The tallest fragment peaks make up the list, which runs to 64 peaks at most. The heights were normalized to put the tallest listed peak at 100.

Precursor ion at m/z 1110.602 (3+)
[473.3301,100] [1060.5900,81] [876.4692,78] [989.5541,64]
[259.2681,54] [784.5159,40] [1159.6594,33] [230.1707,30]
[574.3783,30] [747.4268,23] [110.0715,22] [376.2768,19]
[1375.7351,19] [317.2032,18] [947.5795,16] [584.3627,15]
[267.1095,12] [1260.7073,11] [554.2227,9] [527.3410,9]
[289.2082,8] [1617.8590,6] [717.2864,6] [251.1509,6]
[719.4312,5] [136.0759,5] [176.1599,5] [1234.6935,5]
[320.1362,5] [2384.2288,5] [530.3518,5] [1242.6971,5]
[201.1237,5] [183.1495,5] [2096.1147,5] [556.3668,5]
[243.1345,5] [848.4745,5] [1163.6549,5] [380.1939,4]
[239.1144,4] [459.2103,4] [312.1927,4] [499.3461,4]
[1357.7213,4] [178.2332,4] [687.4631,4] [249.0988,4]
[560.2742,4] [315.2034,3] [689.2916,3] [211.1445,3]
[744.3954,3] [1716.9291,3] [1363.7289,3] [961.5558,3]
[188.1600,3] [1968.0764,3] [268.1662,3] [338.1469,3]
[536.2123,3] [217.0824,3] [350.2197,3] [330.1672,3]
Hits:
1) (tmt)-SPLGYELAVTDIEVIHEATDYPITPK(tmt) - secure
Calculated mass: 3328.7848 Da
Intensity explained: 88%
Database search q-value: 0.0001
Measured neutral mass: 3328.784 Da
Interpreted peaks:
m/z 110.0715: imm. H
m/z 136.0759: imm. Y
m/z 183.1495: internal-PL-CO
m/z 201.1237: internal-VT
m/z 211.1445: internal-PL
m/z 217.0824: internal-TD
m/z 230.1707: intact tag
m/z 239.1144: internal-HE-CO
m/z 243.1345: internal-EL
m/z 249.0988: internal-HE-H2O
m/z 251.1509: internal-IH
m/z 267.1095: internal-HE
m/z 268.1662: internal-PLG
m/z 289.2082: a1
m/z 312.1927: internal-PIT
m/z 317.2032: b1
m/z 320.1362: internal-HEA-H2O
m/z 330.1672: internal-TDI
m/z 338.1469: internal-HEA
m/z 350.2197: internal-VIH
m/z 376.2768: y1
m/z 380.1939: internal-IHE
m/z 459.2103: internal-TDIE
m/z 473.3301: y2
m/z 499.3461: a3
m/z 527.3410: b3
m/z 556.3668: y3-H2O
m/z 560.2742: internal-PLGYE
m/z 574.3783: y3
m/z 584.3627: b4
m/z 687.4631: y4
m/z 719.4312: a5
m/z 747.4268: b5
m/z 784.5159: y5
m/z 848.4745: a6
m/z 876.4692: b6
m/z 947.5795: y6
m/z 961.5558: a7
m/z 989.5541: b7
m/z 1060.5900: b8
m/z 1159.6594: b9
m/z 1163.6549: y8
m/z 1234.6935: y9
m/z 1242.6971: b10-H2O
m/z 1260.7073: b10
m/z 1357.7213: b11-H2O
m/z 1363.7289: y10
m/z 1375.7351: b11
m/z 1617.8590: b13
m/z 1716.9291: b14
m/z 2096.1147: b17

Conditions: Material from Bacillus subtilis PY79 was analysed. Recorded for this sample: strain: PY79; material: mature spores; extract: high pH reversed-phase peptide fraction; fraction: 4. The digestion used trypsin. Instrument used: Orbitrap Fusion.